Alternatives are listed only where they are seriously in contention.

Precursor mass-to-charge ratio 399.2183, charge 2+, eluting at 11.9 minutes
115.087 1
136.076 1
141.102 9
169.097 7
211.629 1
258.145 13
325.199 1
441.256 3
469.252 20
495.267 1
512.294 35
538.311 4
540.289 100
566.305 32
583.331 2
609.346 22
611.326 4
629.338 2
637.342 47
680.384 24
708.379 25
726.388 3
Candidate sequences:
  APRSGAPAA (prob. 0.70)
  APRGSAPAA (prob. 0.30)
More than one sequence is compatible with the scan.
Precursor neutral mass: 796.422 Da
Marked peaks (top candidate):
mz,ion
141.102,a2
169.097,b2
258.145,y3
325.199,b3
441.256,a5
469.252,b5
512.294,a6
540.289,b6
566.305,int(PRSGAP)
609.346,a7
611.326,y7-18
629.338,y7
637.342,b7
680.384,a8
708.379,b8
726.388,y8

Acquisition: Sample species: Homo sapiens. The sample: material: primary tumor tissue (large intestine); clinical group: mucinous adenocarcinoma; extract: HLA class I peptides (W6/32 immunoprecipitation). Protease treatment was omitted before the peptides were measured. The instrument was Orbitrap Ascend.